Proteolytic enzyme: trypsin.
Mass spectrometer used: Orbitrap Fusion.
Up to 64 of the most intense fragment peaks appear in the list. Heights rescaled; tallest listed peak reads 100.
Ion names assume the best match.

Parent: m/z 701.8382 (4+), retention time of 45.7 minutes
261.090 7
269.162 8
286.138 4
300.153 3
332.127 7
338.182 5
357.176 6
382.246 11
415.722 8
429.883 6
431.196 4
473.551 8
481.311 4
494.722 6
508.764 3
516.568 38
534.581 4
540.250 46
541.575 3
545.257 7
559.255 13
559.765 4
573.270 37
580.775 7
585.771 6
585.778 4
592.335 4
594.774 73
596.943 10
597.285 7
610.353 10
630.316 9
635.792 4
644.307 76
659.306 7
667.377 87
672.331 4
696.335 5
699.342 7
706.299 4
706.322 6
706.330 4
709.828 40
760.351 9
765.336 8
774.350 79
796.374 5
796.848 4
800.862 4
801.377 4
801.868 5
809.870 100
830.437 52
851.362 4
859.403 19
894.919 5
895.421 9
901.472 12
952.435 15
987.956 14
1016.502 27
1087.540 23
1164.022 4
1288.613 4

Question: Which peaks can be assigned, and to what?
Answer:
- y_2, 269.162
- y_3, 382.246
- y_4, 481.311
- y_5, 610.353
- y_6, 667.377
- y_7, 830.437
- y_7(2+), 415.722
- y_8, 901.472
- y_9, 1016.502
- y_10, 1087.540
- b_3, 338.182
- b_10(2+), 559.255
- b_11(2+), 594.774
- b_12(2+), 644.307
- b_13(2+), 709.828
- b_13(3+), 473.551
- b_14(2+), 774.350
- b_14(3+), 516.568
- b_15(2+), 809.870
- b_15(3+), 540.250
- b_16(2+), 859.403
- b_16(3+), 573.270
- b_17(2+), 894.919
- b_17(3+), 596.943
- b_18(2+), 952.435
- b_19(2+), 987.956
- y_5-H2O, 592.335
- b_11-H2O(2+), 585.771
- b_14-H2O(2+), 765.336
- b_15-H2O(2+), 800.862
- internal ME, 261.090
- internal VAD, 286.138
- internal EAV, 300.153
- internal MEA, 332.127
- internal AVAD, 357.176
- internal EAVM, 431.196
- b_17(2+) 13C, 895.421

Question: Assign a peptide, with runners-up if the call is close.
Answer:
- SIHPHPTMSEAVMEAVADAYGEVIHL, confident

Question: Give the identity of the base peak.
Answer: m/z 809.870 represents b_15(2+), namely the first 15 residues (SIHPHPTMSEAVMEA), charge 2+.

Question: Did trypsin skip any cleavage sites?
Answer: No site was missed.

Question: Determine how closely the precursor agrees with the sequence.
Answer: Calculated m/z 701.8400 implies an error of -2.6 ppm.